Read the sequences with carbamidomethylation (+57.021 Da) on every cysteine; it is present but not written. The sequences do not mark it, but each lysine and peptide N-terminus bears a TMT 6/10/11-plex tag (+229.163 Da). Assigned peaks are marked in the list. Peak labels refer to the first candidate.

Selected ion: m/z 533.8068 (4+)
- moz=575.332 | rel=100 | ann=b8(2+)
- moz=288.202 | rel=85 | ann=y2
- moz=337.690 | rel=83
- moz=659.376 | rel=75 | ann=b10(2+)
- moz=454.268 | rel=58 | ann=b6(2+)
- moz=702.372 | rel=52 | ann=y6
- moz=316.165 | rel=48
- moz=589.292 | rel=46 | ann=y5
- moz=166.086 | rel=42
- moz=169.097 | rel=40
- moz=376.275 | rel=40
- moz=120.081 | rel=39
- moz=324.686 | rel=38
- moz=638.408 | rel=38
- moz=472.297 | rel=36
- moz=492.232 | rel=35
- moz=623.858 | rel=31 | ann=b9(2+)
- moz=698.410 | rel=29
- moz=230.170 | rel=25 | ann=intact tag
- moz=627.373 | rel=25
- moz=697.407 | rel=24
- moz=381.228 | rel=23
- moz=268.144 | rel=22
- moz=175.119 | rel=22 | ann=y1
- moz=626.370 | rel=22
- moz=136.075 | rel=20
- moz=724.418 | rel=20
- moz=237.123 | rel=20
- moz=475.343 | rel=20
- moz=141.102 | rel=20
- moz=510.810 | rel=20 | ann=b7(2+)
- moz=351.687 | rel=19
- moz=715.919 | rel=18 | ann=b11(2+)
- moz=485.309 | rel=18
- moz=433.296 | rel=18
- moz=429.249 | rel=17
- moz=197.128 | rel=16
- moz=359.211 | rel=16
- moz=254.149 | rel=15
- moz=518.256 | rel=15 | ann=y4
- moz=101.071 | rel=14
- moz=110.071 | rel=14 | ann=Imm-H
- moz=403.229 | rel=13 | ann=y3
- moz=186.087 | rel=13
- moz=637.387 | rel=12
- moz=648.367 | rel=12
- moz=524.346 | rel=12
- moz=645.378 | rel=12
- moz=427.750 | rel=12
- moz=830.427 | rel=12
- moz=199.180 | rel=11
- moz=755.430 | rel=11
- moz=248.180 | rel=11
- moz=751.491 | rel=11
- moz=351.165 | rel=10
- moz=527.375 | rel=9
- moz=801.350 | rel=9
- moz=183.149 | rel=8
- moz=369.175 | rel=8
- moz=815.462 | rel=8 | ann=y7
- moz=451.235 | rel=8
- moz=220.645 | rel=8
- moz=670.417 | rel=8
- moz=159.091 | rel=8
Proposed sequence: RLHGVDLEPAIIADDIR (0.99)
Modified residues: only the fixed ones; Calculated mass: 2131.1952 Da; Backbone bonds with an ion: 11 of 16; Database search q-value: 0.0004; Measured neutral mass: 2131.198 Da

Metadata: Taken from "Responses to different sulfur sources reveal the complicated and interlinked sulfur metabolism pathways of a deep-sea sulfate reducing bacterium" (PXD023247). This one is from Oceanidesulfovibrio marinus. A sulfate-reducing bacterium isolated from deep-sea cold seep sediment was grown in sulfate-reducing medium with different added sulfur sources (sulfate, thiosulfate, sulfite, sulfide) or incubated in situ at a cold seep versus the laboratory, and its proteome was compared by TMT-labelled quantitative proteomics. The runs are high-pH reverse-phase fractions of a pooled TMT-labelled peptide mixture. Sample conditions: run type: fraction series; strain: CS1; material: cells. For digestion, trypsin was used. Acquisition: HCD on Q Exactive Plus.